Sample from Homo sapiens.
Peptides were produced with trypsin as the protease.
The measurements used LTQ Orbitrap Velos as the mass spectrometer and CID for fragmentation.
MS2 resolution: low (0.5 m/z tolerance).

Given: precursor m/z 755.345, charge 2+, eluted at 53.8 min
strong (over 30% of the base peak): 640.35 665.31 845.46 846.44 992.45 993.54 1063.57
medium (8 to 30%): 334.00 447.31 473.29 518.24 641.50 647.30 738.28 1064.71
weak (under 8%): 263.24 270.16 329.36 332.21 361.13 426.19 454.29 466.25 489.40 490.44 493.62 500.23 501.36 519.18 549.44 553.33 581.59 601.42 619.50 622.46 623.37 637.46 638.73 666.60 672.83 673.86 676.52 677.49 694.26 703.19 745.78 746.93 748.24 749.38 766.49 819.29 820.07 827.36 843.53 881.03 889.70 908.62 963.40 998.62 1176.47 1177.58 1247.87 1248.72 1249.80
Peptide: DM(ox)ALAFPEEEWR
Conf.: 90%
Other contenders: none found
Modified residues: oxidation on M2 | Elemental formula: C67H96N16O22S | Calculated mass: 1508.6606 Da | Share of listed intensity explained: 61% | Bond coverage: 7 of 11 | Protein: Zinc finger and SCAN domain-containing protein 25 (ZSCAN25, Q6NSZ9) | Protein's organism: Homo sapiens | Precursor neutral mass: 1508.675 Da | Order not shown by the fragments: D1-M2, P7-E8, W11-R12
Assigned peaks: b(2) at 263.24; b(3) at 334.00; y(2) at 361.13; b(4) at 447.31; y(3)-NH3 at 473.29; b(5)-H2O at 500.23; b(5) at 518.24; b(5) M+1 at 519.18; y(4)-H2O at 601.42; y(4) at 619.50; b(6)-H2O at 647.30; b(6) at 665.31; y(6)-H2O at 827.36; y(6) at 845.46; y(6) M+1 at 846.44; y(7) at 992.45; y(7) M+1 at 993.54; y(8) at 1063.57; y(8) M+1 at 1064.71